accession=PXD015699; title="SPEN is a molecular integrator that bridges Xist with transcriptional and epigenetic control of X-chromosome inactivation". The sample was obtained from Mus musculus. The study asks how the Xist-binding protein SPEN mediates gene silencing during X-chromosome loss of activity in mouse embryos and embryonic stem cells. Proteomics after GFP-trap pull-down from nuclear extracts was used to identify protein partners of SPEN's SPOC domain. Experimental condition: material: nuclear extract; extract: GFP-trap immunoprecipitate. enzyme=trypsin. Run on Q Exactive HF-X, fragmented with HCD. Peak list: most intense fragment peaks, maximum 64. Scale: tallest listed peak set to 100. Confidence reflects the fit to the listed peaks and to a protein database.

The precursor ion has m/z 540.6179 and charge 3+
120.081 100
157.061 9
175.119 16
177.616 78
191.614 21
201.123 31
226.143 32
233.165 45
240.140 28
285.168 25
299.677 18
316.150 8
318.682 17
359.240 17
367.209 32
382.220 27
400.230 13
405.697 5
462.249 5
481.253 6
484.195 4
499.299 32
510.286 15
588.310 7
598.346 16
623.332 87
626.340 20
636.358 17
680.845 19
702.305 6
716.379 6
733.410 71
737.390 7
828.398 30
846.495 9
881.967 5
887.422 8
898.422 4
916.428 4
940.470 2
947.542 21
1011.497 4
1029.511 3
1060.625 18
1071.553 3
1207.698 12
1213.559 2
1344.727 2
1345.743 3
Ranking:
#1 M(ox)QHFITLPHVQPR (prob. 0.90)
Theoretical neutral mass: 1618.8402 Da
Error: -5.1 ppm
Bonds covered: 9 of 12
Protein: Protein Shroom2 (Shroom2, A2ALU4)
Precursor neutral mass: 1618.832 Da
Cleavage: one end was not made by the enzyme
Order not shown by the fragments: M1-H3, Q11-P12
Peak annotations:
120.081 100 immonium F
157.061 9 ?
175.119 16 y1
177.616 78 ?
191.614 21 ?
201.123 31 ?
226.143 32 ?
233.165 45 ?
240.140 28 ?
285.168 25 ?
299.677 18 ?
316.150 8 ?
318.682 17 y5++
359.240 17 ?
367.209 32 y6++
382.220 27 y3-H2O
400.230 13 y3
405.697 5 ?
462.249 5 internal PHVQ
481.253 6 ?
484.195 4 ?
499.299 32 y4
510.286 15 ?
588.310 7 ?
598.346 16 ?
623.332 87 ?
626.340 20 ?
636.358 17 y5
680.845 19 ?
702.305 6 ?
716.379 6 y6-NH3
733.410 71 y6
737.390 7 ?
828.398 30 ?
846.495 9 y7
881.967 5 ?
887.422 8 ?
898.422 4 ?
916.428 4 ?
940.470 2 ?
947.542 21 y8
1011.497 4 ?
1029.511 3 ?
1060.625 18 y9
1071.553 3 ?
1207.698 12 y10
1213.559 2 ?
1344.727 2 ?
1345.743 3 ?